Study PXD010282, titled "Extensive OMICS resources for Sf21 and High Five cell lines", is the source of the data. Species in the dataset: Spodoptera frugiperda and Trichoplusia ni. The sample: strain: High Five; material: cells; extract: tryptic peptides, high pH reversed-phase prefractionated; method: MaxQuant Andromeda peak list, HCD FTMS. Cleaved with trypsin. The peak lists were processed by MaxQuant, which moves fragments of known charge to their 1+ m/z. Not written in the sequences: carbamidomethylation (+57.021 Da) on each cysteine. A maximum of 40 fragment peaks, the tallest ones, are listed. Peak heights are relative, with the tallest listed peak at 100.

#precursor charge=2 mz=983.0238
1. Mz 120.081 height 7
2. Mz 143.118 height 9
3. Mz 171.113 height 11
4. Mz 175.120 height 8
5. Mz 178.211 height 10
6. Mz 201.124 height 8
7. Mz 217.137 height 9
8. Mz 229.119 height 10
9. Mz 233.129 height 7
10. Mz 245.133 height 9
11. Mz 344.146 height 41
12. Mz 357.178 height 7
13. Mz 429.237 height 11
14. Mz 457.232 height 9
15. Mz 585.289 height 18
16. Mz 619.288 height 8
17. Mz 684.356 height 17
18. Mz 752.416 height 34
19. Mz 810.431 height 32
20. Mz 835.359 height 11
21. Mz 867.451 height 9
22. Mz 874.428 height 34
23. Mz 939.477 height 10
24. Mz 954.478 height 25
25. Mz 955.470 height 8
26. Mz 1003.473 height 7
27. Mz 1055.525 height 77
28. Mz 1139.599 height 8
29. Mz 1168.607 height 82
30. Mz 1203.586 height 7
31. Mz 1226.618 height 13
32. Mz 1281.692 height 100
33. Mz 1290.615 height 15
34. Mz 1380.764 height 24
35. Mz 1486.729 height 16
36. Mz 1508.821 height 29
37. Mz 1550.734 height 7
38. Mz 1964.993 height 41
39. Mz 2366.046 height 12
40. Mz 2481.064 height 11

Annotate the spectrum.
- y1, 175.120
- y7, 752.416
- y8, 867.451
- y9, 954.478
- y10, 1055.525
- y11, 1168.607
- y12, 1281.692
- y13, 1380.764
- y14, 1508.821
- b2, 229.119
- b3, 344.146
- b4, 457.232
- b5, 585.289
- b6, 684.356
- a2, 201.124
- a4, 429.237
- internal-DIQ, 357.178

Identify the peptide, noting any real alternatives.
VEDIQVLLTSDAHAANLR - 99%

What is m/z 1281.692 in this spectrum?
You are looking at y12 at m/z 1281.692, which corresponds to the last 12 residues (LLTSDAHAANLR), charge 1+.

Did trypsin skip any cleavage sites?
Missed cleavages: none.

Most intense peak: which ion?
m/z 1281.692 is labelled y12, which refers to the last 12 residues (LLTSDAHAANLR), charge 1+.

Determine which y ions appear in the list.
y1, y7, y8, y9, y10, y11, y12, y13 and y14.